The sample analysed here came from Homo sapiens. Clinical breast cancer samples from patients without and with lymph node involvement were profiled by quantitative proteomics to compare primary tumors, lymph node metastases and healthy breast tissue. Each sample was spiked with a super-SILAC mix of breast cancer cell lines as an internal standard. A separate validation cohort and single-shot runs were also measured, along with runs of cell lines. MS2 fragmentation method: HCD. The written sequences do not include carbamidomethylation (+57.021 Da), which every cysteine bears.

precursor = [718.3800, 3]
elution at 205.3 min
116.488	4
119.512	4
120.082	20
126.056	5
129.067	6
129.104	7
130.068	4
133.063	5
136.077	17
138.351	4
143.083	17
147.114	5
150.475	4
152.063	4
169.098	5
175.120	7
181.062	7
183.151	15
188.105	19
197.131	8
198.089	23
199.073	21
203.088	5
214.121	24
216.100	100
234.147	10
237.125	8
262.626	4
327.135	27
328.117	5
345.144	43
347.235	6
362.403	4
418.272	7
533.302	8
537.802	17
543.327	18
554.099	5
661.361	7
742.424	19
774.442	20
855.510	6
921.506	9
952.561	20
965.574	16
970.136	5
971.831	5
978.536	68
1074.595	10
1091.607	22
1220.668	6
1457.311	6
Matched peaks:
ion	m/z
y1	147.114
y2	234.147
y3	347.235
y4	418.272
y5	533.302
y6	661.361
y7	774.442
y8	921.506
y9	978.536
y10	1091.607
y11	1220.668
y1-H2O	129.104
y10-NH3	1074.595
y10-NH3++	537.802
internal-NTE-H2O	327.135
internal-NTE	345.144
immonium F	120.082
Sequence: ISDVFRNTEIGFLQDALSK
Est. probability: 90%
Modifications: none | Share of listed intensity explained: 40% | Cleavages seen: 11 of 18 | Taxon: Homo sapiens | Precursor neutral mass: 2152.118 Da | Stretches of unproven order: I1-T8